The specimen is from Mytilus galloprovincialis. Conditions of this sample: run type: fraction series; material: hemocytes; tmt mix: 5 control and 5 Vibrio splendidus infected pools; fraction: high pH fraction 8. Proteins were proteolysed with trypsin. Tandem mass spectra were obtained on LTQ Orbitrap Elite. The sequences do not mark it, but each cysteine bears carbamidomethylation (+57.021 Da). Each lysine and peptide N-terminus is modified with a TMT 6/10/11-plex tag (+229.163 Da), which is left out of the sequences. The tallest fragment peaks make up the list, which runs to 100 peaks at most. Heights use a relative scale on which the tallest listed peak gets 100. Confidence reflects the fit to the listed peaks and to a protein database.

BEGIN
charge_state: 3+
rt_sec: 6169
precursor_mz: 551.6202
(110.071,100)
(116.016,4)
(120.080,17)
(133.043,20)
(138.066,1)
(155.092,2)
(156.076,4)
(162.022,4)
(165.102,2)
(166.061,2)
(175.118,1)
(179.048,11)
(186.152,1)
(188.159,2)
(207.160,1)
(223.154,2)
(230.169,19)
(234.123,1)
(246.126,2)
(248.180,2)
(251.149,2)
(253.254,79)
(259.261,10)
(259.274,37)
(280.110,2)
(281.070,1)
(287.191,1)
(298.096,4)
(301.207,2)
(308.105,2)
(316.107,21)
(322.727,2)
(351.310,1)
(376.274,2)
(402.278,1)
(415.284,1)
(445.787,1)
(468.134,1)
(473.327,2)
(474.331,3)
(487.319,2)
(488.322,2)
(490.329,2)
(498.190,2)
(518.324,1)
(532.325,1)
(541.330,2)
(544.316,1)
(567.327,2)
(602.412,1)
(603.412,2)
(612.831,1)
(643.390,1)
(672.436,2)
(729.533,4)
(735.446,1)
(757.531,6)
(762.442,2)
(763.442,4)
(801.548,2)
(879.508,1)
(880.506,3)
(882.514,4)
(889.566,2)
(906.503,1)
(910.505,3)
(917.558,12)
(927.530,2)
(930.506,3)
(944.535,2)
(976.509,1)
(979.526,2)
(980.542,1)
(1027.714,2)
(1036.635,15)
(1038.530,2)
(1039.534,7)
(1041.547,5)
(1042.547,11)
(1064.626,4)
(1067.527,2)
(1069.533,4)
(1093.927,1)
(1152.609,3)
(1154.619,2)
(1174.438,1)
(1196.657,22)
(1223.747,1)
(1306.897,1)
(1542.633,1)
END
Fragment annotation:
immonium H 110.071
immonium F 120.080
immonium C(cam) 133.043
y1 179.048
whole tag 230.169
b1 287.191
y2-H2O 298.096
y2 316.107
b2++ 322.727
internal CFC 468.134
b6++ 612.831
a3 729.533
b3 757.531
a4 889.566
b4 917.558
a5 1036.635
b5 1064.626
Interpretation: GKLCFCLHC (good, 95%)
Modifications: only the fixed ones; Calculated monoisotopic mass: 1651.8403 Da; Precursor mass error: -0.9 ppm; Intensity explained: 45%; Backbone bonds with an ion: 8 of 8; Stretches of unproven order: none